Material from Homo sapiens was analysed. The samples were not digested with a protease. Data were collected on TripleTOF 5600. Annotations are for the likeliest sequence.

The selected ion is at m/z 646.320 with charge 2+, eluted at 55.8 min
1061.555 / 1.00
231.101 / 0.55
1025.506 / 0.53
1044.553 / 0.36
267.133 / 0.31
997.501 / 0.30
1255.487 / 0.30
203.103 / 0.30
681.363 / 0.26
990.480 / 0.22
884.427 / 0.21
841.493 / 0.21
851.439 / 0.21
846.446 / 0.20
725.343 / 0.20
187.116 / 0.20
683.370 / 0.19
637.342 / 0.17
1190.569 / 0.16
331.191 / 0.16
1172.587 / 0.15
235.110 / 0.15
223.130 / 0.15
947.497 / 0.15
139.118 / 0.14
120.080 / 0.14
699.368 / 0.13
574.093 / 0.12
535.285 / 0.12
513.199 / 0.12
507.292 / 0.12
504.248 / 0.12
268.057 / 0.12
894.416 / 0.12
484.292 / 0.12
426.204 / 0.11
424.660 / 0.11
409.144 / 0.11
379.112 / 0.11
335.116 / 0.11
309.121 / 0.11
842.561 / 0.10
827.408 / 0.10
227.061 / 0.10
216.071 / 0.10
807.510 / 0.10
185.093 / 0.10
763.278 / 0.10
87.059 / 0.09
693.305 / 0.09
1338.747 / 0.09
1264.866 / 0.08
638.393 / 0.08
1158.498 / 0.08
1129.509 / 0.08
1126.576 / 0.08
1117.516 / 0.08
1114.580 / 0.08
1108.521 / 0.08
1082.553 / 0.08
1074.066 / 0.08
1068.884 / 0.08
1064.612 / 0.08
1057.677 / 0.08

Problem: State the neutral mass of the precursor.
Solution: 1290.625 Da, where the mass equals 2 times (m/z − 1.00728).

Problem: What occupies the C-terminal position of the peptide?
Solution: Phenylalanine, i.e. F.

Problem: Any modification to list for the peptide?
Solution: Modifications to report: none.

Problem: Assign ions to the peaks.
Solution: Imm-F = 120.080, a_2 = 203.103, b_2 = 231.101, y_2 = 267.133, b_8-H2O 2+ = 504.248, y_6 = 846.446, b_7-H2O = 894.416, y_7 = 947.497, b_8 = 1025.506, y_8 = 1061.555, b_9-H2O = 1108.521, y_9-H2O = 1172.587, y_9 = 1190.569

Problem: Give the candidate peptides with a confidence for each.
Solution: TENTYRFLTF
Estimated probability: 99%
Also possible: none found

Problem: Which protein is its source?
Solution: Small subunit processome component 20 homolog (UTP20, O75691), residues 10 to 19.

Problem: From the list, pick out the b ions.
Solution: b2 and b8.